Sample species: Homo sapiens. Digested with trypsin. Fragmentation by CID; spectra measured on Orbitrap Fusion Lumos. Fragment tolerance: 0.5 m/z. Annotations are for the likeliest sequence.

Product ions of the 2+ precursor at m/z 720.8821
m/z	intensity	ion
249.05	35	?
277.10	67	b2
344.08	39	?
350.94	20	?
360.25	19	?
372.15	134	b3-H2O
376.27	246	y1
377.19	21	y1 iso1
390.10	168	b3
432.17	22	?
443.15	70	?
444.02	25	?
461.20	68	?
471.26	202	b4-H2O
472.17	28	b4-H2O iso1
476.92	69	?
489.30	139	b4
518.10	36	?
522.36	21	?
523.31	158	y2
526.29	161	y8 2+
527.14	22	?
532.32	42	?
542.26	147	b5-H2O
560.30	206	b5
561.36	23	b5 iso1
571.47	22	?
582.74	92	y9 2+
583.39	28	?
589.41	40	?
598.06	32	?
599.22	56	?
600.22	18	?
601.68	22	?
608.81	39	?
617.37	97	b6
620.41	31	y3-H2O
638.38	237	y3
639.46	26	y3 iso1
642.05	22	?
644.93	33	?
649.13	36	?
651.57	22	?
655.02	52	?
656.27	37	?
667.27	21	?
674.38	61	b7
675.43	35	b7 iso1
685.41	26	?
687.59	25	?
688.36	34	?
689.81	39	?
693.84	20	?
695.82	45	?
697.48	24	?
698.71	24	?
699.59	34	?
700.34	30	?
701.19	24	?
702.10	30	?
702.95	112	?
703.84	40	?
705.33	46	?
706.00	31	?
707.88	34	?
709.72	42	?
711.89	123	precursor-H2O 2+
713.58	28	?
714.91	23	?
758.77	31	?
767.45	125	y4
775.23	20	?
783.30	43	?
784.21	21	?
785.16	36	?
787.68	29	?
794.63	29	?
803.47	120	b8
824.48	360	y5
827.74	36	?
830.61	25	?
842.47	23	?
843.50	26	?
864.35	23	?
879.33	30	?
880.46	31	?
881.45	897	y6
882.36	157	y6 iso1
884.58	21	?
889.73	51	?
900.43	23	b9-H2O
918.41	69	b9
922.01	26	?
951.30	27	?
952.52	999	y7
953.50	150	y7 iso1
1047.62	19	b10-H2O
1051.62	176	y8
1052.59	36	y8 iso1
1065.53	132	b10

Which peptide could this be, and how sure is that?
EFLVAGGEDFK[TMT6plex]
Est. probability: 0.99